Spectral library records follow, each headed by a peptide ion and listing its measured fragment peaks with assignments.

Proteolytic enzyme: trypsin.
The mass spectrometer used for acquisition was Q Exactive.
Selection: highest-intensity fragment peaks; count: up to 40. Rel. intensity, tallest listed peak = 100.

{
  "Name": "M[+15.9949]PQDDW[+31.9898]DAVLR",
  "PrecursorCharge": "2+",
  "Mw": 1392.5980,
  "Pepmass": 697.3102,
  "ions": [[1021.464,100,"y8"],[458.310,81,"y4"],[1329.609,64],[175.120,56,"y1"],[906.434,43,"y7"],[1246.576,43,"y10"],[1149.518,38,"y9"],[181.098,36,"b2-CH4SO"],[246.128,32],[774.379,29,"y6-NH3"],[131.118,28],[520.318,27],[791.403,27,"y6"],[288.203,25,"y2"],[1132.509,24],[573.338,24,"y5"],[274.123,20],[120.081,20],[129.103,20],[136.076,20],[310.176,17],[1133.483,16],[147.113,15],[153.102,14],[101.071,14,"immonium Q"],[115.087,13],[257.096,13],[133.043,12],[158.093,12,"y1-NH3"],[566.256,12,"y9-H2O²⁺"],[271.177,12,"y2-NH3"],[1229.548,10,"y10-NH3"],[174.055,10],[387.274,10,"y3"],[125.071,10],[226.119,10,"internal PQ"],[157.134,9],[217.101,9,"a2"],[146.060,9],[656.306,8]]
}
Est. probability: 0.90